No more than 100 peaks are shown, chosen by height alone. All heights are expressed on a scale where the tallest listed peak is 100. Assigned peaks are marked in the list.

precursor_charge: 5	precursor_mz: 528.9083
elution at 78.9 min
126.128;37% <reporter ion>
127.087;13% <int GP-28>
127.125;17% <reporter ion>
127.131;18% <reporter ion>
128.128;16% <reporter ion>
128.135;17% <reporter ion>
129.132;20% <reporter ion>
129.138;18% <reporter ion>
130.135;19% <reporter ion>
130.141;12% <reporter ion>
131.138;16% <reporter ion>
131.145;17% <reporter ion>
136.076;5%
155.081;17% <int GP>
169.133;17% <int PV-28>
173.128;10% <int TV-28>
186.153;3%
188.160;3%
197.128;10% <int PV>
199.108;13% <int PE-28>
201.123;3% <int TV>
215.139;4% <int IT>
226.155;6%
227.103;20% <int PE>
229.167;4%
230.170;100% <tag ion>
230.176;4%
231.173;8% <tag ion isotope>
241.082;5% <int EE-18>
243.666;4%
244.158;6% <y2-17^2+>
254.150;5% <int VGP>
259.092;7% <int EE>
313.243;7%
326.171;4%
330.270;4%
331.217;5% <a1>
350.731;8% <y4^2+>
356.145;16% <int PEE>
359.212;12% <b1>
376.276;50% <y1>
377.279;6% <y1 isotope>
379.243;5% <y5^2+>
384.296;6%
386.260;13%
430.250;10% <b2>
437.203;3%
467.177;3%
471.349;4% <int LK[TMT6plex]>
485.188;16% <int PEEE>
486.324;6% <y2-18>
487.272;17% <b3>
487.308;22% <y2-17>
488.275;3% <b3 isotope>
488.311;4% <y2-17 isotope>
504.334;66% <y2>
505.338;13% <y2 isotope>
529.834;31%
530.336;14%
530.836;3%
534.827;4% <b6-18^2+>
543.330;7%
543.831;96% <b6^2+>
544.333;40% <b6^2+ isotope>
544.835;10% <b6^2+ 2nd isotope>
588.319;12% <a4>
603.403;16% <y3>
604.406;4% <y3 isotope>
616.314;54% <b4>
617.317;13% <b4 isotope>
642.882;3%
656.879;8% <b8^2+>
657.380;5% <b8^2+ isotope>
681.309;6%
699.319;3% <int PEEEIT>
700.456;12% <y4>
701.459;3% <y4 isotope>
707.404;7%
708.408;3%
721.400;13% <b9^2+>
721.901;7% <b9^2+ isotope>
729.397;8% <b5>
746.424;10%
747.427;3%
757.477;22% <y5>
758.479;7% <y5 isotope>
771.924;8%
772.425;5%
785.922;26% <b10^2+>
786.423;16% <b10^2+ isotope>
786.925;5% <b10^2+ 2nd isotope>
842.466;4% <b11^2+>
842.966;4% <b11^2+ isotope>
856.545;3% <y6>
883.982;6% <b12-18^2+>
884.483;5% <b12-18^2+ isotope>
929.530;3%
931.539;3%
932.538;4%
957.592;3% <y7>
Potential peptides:
1) [TMT6plex]-EAGELK[TMT6plex]PEEEITVGPVQK[TMT6plex]	near certain, 99%
PTMs: a TMT 6/10/11-plex tag on the N-terminus, a TMT 6/10/11-plex tag on K6 and a TMT 6/10/11-plex tag on K18 | Molecular formula: C109[13C]12H201N24[15N]3O37 | Theoretical neutral mass: 2639.4990 Da | Precursor mass error: +2.3 ppm | Intensity explained: 86% | Bonds covered: 16 of 17 | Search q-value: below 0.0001 | Species: Homo sapiens | Observed mass: 2639.505 Da | Stretches of unproven order: P7-E8

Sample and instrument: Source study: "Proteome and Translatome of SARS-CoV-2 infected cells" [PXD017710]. The sample was taken from Homo sapiens. Sample conditions: run type: fraction series; material: cells; fraction: 3. The digest was prepared with trypsin. The instrument was Q Exactive HF, and the fragmentation method was HCD.